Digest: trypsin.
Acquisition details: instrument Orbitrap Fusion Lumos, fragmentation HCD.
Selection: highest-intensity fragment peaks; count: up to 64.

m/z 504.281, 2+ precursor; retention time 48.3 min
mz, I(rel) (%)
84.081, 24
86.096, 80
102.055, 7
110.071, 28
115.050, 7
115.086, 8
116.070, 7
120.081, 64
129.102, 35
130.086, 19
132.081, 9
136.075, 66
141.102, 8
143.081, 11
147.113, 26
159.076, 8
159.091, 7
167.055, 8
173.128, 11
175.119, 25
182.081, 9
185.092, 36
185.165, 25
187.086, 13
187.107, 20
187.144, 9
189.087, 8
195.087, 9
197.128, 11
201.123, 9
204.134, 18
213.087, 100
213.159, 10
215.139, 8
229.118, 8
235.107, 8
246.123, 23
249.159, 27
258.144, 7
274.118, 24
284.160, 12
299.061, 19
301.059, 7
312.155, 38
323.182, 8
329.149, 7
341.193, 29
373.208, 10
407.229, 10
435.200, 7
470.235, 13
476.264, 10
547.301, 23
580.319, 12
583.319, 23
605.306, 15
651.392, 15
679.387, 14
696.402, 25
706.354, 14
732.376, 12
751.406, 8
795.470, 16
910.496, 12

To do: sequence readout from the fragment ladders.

Converting the precursor at m/z 504.281 (2+) to neutral mass gives 1006.547 Da.

y ladder (C-terminus first), start = water + proton (19.018):
y1 147.113: +128.095 = K
y2 204.134: +57.021 = G
y3 341.193: +137.059 = H
y4 470.235: +129.042 = E
y5 583.319: +113.084 = L/I
y6 696.402: +113.083 = L/I
y7 795.470: +99.068 = V
y8 910.496: +115.026 = D
MH+ minus the last y ion: 97.06 = P

We read the b series from the N-terminus, starting from a proton (1.007):
b2 213.087: +212.080 = perhaps D + P (order unknown)
b3 312.155: +99.068 = V

Match = PDVLLEHGK, mass (calc.) = 1006.545 Da. The ladders do not distinguish L from I.

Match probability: 99%
Peak labels: 147.113: y1 | 204.134: y2 | 341.193: y3 | 470.235: y4 | 583.319: y5 | 696.402: y6 | 795.470: y7 | 910.496: y8 | 213.087: b2 | 312.155: b3 | 129.102: y1-18 | 130.086: y1-17 | 187.107: y2-17 | 323.182: y3-18 | 407.229: b4-18 | 185.092: a2 | 284.160: a3 | 185.165: int VL-28 | 195.087: int HG | 213.159: int VL | 84.081: immonium K-17 | 86.096: immonium L/I | 102.055: immonium E | 110.071: immonium H